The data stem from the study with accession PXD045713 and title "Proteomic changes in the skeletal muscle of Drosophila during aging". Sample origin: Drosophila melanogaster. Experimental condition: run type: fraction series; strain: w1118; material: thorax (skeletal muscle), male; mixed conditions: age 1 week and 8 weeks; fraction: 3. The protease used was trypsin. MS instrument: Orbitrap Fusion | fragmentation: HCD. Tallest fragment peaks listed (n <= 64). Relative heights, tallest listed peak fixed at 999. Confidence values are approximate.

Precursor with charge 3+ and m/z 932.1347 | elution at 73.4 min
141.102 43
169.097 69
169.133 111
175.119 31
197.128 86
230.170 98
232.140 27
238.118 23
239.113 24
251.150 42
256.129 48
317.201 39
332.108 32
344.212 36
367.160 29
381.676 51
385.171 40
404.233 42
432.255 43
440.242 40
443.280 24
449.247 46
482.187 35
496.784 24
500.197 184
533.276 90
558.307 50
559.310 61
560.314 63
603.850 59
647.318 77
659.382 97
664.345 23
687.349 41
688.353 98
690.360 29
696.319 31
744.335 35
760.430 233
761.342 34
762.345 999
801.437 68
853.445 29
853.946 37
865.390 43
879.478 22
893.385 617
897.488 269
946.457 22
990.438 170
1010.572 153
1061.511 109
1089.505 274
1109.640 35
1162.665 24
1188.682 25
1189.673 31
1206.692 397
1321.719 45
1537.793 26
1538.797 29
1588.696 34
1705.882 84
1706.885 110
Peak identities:
141.102  int(PA-CO)
169.097  int(PA)
169.133  int(PV-CO)
175.119  y1
197.128  int(PV)
230.170  tag ion
232.140  y2
238.118  int(PAS-H2O)
239.113  int(HT)
251.150  int(LH)
256.129  int(PAS)
317.201  b1
332.108  int(SED)
385.171  int(PASE)
404.233  b2
432.255  y4
440.242  y8-H2O^2
449.247  y8^2
496.784  y9-H2O^2
500.197  int(PASED)
533.276  b3
560.314  y5
603.850  y11^2
647.318  b4
659.382  y6
744.335  b5-H2O
760.430  y7
762.345  b5
853.445  y16^2
853.946  y16^2 13C
865.390  a6
879.478  y8-H2O
893.385  b6
897.488  y8
990.438  b7
1010.572  y9
1061.511  a8
1089.505  b8
1109.640  y10
1188.682  y11-H2O
1189.673  y11-NH3
1206.692  y11
1321.719  y12
1537.793  y14
1538.797  y14 13C
1588.696  b13
1705.882  y16
1706.885  y16 13C
Peptide candidates:
* (tmt)-SSENDMPVPASEDPVLHTVQTVGR 0.99
Mods: a TMT 6/10/11-plex tag on the N-terminus; Chemical formula: C115[13C]4H193N32[15N]O42S; Precursor mass error: +0.6 ppm; Share of listed intensity explained: 89%; Protein match: Lipid storage droplets surface-binding protein 2 (Lsd-2, Q9VXY7); Observed mass: 2793.382 Da; Residues the ladder does not order: P9-A10, S11-E12, T21-V22